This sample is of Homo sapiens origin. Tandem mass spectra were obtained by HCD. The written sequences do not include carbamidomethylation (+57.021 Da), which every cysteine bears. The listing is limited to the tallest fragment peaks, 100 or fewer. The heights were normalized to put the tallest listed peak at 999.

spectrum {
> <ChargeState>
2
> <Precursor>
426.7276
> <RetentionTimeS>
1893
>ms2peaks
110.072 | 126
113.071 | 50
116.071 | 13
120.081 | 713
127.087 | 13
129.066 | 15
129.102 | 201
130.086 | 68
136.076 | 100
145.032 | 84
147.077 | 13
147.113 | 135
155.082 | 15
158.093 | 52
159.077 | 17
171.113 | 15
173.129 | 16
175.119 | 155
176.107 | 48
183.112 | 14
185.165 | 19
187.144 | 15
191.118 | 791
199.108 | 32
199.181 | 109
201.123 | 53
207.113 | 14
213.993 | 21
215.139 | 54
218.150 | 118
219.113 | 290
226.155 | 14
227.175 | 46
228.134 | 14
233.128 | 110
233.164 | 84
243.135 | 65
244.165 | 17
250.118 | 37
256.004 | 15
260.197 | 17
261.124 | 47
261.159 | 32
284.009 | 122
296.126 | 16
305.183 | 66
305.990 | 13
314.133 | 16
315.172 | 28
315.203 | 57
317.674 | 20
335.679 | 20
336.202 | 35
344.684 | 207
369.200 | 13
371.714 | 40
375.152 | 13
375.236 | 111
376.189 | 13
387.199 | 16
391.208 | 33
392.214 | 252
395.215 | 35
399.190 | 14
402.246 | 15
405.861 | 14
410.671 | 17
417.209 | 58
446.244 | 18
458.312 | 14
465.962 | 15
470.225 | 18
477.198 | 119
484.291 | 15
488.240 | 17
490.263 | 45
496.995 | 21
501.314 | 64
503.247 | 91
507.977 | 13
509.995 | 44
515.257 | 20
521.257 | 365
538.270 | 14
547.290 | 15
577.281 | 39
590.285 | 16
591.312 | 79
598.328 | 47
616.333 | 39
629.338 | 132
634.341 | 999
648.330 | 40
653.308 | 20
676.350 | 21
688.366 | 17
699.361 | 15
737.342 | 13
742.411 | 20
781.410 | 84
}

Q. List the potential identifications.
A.
1) AFLESSAK (confidence 99%)

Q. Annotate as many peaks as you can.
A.
  634.341 y_6
  191.118 a_2
  120.081 immonium F
  521.257 y_5
  219.113 b_2
  392.214 y_4
  129.102 y_1-H2O
  147.113 y_1
  218.150 y_2
  503.247 y_5-H2O
  781.410 y_7
  233.164 FL-CO internal
  130.086 y_1-NH3
  305.183 y_3
  243.135 LE internal
  215.139 LE-CO internal
  201.123 y_2-NH3
  616.333 y_6-H2O
  391.208 y_7^2+
  261.159 FL internal
  317.674 y_6^2+
  159.077 SA internal
  375.152 ESSA internal

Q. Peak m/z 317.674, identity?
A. m/z 317.674 corresponds to y_6^2+, i.e. the last 6 residues (LESSAK), charge 2+.

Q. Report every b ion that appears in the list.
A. b2.